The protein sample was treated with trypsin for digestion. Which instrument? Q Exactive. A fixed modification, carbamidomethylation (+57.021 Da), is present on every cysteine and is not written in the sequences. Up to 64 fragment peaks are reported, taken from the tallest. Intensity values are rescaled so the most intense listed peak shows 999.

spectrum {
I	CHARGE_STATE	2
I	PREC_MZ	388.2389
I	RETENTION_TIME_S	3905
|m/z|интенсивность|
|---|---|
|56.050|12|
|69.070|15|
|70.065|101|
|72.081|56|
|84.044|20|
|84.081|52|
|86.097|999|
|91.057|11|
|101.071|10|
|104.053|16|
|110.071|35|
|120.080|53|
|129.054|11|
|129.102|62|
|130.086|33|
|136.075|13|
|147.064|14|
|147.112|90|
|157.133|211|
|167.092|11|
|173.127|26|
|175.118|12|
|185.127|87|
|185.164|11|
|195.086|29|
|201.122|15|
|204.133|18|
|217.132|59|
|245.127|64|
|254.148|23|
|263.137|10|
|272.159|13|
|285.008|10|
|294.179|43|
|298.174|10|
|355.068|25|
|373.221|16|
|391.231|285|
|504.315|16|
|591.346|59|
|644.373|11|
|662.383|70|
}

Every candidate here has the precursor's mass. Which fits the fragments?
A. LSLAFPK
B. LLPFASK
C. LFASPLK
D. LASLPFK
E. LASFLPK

LASLPFK, option D.

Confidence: secure
Interpreted peaks: 70.065 P immonium | 84.081 K-NH3 immonium | 86.097 L/I immonium | 120.080 F immonium | 129.102 y1-H2O | 130.086 y1-NH3 | 147.112 y1 | 157.133 a2 | 173.127 int SL-CO | 185.127 b2 | 201.122 int SL | 217.132 int PF-CO | 245.127 int PF | 254.148 b3-H2O | 272.159 b3 | 294.179 y2 | 298.174 int SLP | 373.221 y3-H2O | 391.231 y3 | 504.315 y4 | 591.346 y5 | 644.373 y6-H2O | 662.383 y6